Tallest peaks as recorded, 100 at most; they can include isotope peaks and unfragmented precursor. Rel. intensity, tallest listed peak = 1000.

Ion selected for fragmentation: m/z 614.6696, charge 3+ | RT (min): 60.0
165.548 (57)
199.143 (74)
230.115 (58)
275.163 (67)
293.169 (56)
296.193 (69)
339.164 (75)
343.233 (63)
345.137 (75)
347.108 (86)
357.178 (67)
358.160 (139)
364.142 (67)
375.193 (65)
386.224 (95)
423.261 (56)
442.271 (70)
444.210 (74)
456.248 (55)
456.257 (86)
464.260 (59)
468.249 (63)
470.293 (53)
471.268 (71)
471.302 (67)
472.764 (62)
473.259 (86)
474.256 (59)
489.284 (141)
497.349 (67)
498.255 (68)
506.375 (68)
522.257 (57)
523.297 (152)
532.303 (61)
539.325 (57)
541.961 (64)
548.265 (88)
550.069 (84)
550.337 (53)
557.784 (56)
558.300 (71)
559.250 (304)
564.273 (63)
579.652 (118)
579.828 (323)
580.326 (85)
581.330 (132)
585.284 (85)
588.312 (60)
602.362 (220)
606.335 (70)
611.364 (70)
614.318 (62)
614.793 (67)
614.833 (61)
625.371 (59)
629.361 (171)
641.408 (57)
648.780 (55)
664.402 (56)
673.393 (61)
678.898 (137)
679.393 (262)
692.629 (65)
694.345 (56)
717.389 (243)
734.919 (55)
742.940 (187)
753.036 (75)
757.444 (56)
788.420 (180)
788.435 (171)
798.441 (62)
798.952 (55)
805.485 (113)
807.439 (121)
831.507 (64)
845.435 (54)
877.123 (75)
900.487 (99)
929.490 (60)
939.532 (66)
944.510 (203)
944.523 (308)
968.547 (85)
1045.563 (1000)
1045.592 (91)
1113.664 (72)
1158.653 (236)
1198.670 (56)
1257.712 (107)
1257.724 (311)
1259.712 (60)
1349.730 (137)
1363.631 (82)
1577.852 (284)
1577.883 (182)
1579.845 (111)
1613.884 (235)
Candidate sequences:
- DIEQVVITGVADIAKDR (high)
Precursor mass error: -1.3 ppm | Intensity explained: 39% | Bond coverage: 11 of 16 | Observed mass: 1840.987 Da | Order not shown by the fragments: D1-I2, G9-V10, A14-R17
What each peak is:
489.284,y4
602.362,y5
717.389,y6
788.420,y7
944.510,y9
472.764,y9 2+
1045.563,y10
1158.653,y11
579.828,y11 2+
1257.712,y12
629.361,y12 2+
678.898,y13 2+
742.940,y14 2+
1613.884,y15
807.439,y15 2+
358.160,b3
585.284,b5
471.268,y4-H2O
293.169,y5-NH3 2+
798.441,y15-H2O 2+
339.164,int EQV-H2O
357.178,int EQV
456.248,int EQVV
580.326,y11 2+ iso1

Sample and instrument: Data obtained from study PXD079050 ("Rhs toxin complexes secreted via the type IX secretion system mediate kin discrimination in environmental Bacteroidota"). Material from Chryseobacterium nematophagum was analysed. The sample: material: culture supernatant (secreted proteins); time: overnight culture; extract: TCA precipitation. Cleaved with trypsin. Data acquired on timsTOF HT.